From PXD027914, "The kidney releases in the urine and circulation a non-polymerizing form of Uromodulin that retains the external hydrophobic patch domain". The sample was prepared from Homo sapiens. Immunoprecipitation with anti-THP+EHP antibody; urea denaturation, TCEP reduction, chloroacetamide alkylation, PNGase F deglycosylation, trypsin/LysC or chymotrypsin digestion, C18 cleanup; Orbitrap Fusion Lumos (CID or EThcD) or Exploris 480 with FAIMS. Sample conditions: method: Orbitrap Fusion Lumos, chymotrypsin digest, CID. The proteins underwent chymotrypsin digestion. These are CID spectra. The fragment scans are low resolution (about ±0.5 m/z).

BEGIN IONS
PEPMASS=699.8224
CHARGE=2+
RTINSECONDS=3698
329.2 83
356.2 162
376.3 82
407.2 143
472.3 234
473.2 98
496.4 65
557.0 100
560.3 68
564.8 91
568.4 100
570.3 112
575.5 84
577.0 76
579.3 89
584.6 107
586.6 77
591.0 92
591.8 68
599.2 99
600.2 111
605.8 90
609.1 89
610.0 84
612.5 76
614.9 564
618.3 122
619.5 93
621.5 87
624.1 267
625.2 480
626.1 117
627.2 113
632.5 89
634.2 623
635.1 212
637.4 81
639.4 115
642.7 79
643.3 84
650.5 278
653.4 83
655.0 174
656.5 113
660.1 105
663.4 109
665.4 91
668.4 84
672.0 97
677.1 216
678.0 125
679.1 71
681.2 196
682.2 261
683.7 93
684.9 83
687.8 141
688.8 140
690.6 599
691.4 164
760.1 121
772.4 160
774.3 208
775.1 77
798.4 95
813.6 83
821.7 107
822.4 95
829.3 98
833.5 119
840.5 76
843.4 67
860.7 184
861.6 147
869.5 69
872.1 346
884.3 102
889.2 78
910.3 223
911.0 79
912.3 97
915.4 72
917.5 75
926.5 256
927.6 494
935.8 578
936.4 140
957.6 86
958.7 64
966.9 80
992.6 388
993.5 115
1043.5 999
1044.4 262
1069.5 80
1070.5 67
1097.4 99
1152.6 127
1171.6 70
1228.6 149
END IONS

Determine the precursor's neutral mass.
M = (m/z − 1.00728) × 2 = 1397.630 Da.

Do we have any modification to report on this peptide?
Yes. To report: carbamidomethylation on C11.

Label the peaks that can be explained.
[(407.2, "y3"), (570.3, "y4"), (774.3, "y6"), (889.2, "y7"), (1043.5, "y9"), (1171.6, "y10"), (1228.6, "y11"), (614.9, "y11^2"), (650.5, "y12^2"), (356.2, "b4"), (772.4, "b8"), (829.3, "b9"), (992.6, "b10"), (1152.6, "b11"), (634.2, "b12^2"), (690.6, "precursor-H2O^2"), (775.1, "y6+i"), (993.5, "b10+i"), (1044.4, "y9+i")]

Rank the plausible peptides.
VAGKPGDFGYC[Carbamidomethyl]DL (99%)